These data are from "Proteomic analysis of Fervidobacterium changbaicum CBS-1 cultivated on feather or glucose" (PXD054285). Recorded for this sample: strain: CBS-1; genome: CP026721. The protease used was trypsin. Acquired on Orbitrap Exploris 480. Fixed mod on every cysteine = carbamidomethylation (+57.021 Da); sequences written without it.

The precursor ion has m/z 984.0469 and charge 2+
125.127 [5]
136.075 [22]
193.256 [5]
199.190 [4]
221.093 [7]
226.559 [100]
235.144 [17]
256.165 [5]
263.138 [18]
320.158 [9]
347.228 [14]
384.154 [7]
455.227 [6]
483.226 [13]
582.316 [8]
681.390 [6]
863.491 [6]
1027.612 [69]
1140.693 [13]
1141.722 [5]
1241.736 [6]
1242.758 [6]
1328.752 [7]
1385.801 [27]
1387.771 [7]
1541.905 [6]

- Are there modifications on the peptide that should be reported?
  No modification to report.

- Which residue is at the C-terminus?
  Lysine, K.

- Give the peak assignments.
  136.075 -> Y immonium | 221.093 -> int(YG) | 235.144 -> a2 | 263.138 -> b2 | 320.158 -> int(YGV) | 347.228 -> y3 | 384.154 -> int(YYG) | 455.227 -> a4 | 483.226 -> b4 | 1027.612 -> y10 | 1140.693 -> y11 | 1241.736 -> y12 | 1328.752 -> y13 | 1385.801 -> y14 | 1541.905 -> y16

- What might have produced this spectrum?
  VYYGVGSTLPTGVQVVSLK
Estimated confidence: near certain, 99%

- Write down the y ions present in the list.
  y3, y10, y11, y12, y13, y14 and y16.

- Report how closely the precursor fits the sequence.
  By calculation the m/z is 984.0460, which means an error of +0.9 ppm.

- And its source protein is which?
  Uncharacterized protein (CBS1_05625, A0ABX5QS60), residues 81 to 99.

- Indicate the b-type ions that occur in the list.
  b2 and b4.